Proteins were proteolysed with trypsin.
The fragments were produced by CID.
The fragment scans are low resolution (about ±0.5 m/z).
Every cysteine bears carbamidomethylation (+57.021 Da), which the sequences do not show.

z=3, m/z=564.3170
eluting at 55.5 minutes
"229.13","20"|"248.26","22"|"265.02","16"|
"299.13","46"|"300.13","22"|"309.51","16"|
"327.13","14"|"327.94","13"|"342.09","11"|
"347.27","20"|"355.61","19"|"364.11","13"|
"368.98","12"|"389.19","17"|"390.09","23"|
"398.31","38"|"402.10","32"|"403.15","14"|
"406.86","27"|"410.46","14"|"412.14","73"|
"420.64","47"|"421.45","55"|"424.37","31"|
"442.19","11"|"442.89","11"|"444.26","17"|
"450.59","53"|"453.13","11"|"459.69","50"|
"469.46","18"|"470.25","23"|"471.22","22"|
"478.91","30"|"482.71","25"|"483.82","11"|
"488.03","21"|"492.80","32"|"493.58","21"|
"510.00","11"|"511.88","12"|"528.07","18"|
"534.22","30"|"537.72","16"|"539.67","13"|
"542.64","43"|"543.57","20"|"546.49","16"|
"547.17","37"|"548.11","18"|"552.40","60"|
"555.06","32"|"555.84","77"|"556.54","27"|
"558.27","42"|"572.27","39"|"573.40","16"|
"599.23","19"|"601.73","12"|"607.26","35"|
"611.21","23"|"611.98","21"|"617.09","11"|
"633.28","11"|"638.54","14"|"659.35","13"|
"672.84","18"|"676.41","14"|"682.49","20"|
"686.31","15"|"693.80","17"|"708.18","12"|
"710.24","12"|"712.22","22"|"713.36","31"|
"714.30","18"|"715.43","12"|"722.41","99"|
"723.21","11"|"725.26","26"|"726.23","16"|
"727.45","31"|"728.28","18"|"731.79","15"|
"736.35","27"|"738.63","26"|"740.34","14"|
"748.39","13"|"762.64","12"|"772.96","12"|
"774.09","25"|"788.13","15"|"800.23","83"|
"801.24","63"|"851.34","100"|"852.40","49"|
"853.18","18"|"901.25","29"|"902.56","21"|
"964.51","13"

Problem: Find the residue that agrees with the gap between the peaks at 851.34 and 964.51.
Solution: A gap of 113.17 fits leucine or isoleucine (L/I), residue mass 113.08.

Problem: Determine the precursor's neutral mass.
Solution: The expression (m/z − 1.00728) × 3 evaluates to 1689.929 Da.

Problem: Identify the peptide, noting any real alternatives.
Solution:
1. KQTLQQLDEFLVTK, 99%

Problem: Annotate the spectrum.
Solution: 248.26 = y2, 347.27 = y3, 607.26 = y5, 736.35 = y6, 851.34 = y7, 964.51 = y8, 482.71 = y8++, 547.17 = y9++, 599.23 = b5, 727.45 = b6, 420.64 = b7++, 542.64 = b9++, 672.84 = b11++, 722.41 = b12++, 229.13 = a2, 772.96 = b13++ or y13-H2O++, 558.27 = precursor-H2O+++, 728.28 = b6 isotope, 852.40 = y7 isotope